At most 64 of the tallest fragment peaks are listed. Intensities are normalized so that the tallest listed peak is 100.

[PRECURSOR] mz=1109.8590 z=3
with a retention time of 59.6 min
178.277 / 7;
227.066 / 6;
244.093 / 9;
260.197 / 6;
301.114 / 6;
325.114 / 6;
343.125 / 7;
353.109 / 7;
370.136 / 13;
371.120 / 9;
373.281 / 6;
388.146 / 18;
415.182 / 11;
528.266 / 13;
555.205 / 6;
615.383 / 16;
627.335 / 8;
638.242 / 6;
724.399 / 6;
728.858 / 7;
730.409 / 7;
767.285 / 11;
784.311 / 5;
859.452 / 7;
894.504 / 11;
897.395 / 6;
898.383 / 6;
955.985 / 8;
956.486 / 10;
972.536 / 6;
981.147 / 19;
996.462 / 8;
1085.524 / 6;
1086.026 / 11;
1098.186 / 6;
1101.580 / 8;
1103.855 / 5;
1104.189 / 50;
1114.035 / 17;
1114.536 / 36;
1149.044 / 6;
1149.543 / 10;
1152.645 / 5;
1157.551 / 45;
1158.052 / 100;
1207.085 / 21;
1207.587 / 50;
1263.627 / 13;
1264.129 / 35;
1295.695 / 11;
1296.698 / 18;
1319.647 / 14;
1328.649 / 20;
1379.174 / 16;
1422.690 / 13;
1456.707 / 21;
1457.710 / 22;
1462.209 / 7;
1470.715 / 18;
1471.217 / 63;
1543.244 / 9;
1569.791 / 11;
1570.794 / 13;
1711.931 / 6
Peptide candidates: {"QDGSPSTELVSGGSDNQVIHW[Dioxidation]EIEDNQLLK": "90%"}
Modified residues: dioxidation on W21
Monoisotopic mass: 3326.5539 Da
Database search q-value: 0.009
Measured neutral mass: 3326.555 Da
Ion assignments: 227.066: b2-NH3+, 244.093: b2+, 260.197: y2+, 301.114: b3+, 370.136: b4-H2O+, 371.120: b4-NH3+, 373.281: y3+, 388.146: b4+, 415.182: int(PSTE), 528.266: int(PSTEL), 555.205: b6-NH3+, 615.383: y5+, 627.335: int(PSTELV), 728.858: y11++, 730.409: y6+, 784.311: b8-H2O+, 859.452: y7+, 897.395: b9-H2O+, 898.383: b9-NH3+, 955.985: y15++, 956.486: y15++ iso1, 972.536: y8+, 996.462: b10-H2O+, 1085.524: y18++, 1086.026: y18++ iso1, 1101.580: y9+, 1103.855: p-H2O+++, 1104.189: p-NH3+++, 1114.035: y19++, 1114.536: y19++ iso1, 1149.044: y20-NH3++, 1149.543: y20-NH3++ iso1, 1157.551: y20++, 1158.052: y20++ iso1, 1207.085: y21++, 1207.587: y21++ iso1, 1263.627: y22++, 1264.129: y22++ iso1, 1319.647: y10+, 1456.707: y11+, 1457.710: y11+ iso1, 1462.209: y26-NH3++, 1470.715: y26++, 1569.791: y12+, 1570.794: y12+ iso1

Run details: The proteins underwent trypsin digestion. The instrument in this experiment was Orbitrap Fusion Lumos.